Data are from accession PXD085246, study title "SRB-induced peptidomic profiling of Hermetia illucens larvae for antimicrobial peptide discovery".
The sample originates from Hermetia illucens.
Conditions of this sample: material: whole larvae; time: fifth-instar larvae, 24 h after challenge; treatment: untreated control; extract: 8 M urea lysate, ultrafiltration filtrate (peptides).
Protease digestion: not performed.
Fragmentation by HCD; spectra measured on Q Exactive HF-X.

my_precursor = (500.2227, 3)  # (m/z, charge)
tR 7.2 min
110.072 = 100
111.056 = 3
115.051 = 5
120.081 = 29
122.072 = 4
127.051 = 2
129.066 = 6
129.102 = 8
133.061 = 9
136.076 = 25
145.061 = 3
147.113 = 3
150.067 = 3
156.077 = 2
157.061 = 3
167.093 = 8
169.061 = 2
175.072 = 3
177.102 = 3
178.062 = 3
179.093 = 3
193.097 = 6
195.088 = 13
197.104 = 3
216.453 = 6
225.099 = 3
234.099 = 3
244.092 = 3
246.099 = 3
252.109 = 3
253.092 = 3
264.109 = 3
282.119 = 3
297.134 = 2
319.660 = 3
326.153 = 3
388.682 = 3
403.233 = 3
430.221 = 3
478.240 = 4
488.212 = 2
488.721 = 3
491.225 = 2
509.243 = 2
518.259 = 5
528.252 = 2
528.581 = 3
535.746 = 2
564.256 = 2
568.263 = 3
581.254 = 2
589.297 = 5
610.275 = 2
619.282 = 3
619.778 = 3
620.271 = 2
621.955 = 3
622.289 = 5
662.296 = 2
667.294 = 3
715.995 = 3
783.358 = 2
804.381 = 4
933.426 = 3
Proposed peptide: DQQGHENTADREV
Confidence in the match: confident
Modified residues: none
Error: +1.2 ppm
Matched intensity: 36%
Bonds covered: 8 of 12
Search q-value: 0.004
Organism: Hermetia illucens
Explained peaks:
110.072 = 100 [imm H]
111.056 = 3 [unassigned]
115.051 = 5 [unassigned]
120.081 = 29 [unassigned]
122.072 = 4 [unassigned]
127.051 = 2 [unassigned]
129.066 = 6 [unassigned]
129.102 = 8 [unassigned]
133.061 = 9 [unassigned]
136.076 = 25 [unassigned]
145.061 = 3 [unassigned]
147.113 = 3 [unassigned]
150.067 = 3 [unassigned]
156.077 = 2 [unassigned]
157.061 = 3 [unassigned]
167.093 = 8 [unassigned]
169.061 = 2 [unassigned]
175.072 = 3 [unassigned]
177.102 = 3 [unassigned]
178.062 = 3 [unassigned]
179.093 = 3 [unassigned]
193.097 = 6 [unassigned]
195.088 = 13 [unassigned]
197.104 = 3 [unassigned]
216.453 = 6 [unassigned]
225.099 = 3 [unassigned]
234.099 = 3 [unassigned]
244.092 = 3 [b_2]
246.099 = 3 [unassigned]
252.109 = 3 [unassigned]
253.092 = 3 [unassigned]
264.109 = 3 [unassigned]
282.119 = 3 [unassigned]
297.134 = 2 [unassigned]
319.660 = 3 [unassigned]
326.153 = 3 [unassigned]
388.682 = 3 [unassigned]
403.233 = 3 [y_3]
430.221 = 3 [unassigned]
478.240 = 4 [unassigned]
488.212 = 2 [unassigned]
488.721 = 3 [unassigned]
491.225 = 2 [unassigned]
509.243 = 2 [unassigned]
518.259 = 5 [y_4]
528.252 = 2 [unassigned]
528.581 = 3 [unassigned]
535.746 = 2 [y_9²⁺]
564.256 = 2 [y_10²⁺]
568.263 = 3 [unassigned]
581.254 = 2 [unassigned]
589.297 = 5 [y_5]
610.275 = 2 [unassigned]
619.282 = 3 [y_11-H2O²⁺]
619.778 = 3 [y_11-NH3²⁺]
620.271 = 2 [unassigned]
621.955 = 3 [unassigned]
622.289 = 5 [unassigned]
662.296 = 2 [unassigned]
667.294 = 3 [unassigned]
715.995 = 3 [unassigned]
783.358 = 2 [unassigned]
804.381 = 4 [y_7]
933.426 = 3 [y_8]